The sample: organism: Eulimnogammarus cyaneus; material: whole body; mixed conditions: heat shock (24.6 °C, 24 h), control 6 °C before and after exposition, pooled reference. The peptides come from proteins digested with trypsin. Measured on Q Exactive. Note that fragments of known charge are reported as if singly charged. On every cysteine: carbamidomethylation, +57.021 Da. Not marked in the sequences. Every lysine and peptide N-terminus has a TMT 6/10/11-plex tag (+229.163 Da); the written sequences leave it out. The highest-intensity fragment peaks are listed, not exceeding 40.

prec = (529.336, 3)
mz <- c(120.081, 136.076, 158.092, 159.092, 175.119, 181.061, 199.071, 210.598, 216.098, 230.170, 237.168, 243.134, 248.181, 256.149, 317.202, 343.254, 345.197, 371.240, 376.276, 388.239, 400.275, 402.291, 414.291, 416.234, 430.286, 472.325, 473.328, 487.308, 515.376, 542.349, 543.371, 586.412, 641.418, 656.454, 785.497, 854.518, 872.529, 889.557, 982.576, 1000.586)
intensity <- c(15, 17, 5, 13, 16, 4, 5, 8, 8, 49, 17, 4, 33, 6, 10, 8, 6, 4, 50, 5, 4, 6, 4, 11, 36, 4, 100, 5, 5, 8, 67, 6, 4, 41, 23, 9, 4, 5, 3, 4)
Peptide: SIILESQLPK
Est. probability: 99%
Alternatives: none found
PTMs: only the fixed ones
Calculated mass: 1584.9856 Da
Backbone bonds with an ion: 9 of 9
Observed mass: 1584.986 Da
Matched peaks: 216.098: internal-SQ, 230.170: whole tag, 237.168: y_2 2+, 243.134: internal-LE, 317.202: b_1, 376.276: y_1, 402.291: a_2, 430.286: b_2, 473.328: y_2, 515.376: a_3, 543.371: b_3, 586.412: y_3, 656.454: b_4, 785.497: b_5, 854.518: b_6-H2O, 872.529: b_6, 982.576: b_7-H2O, 1000.586: b_7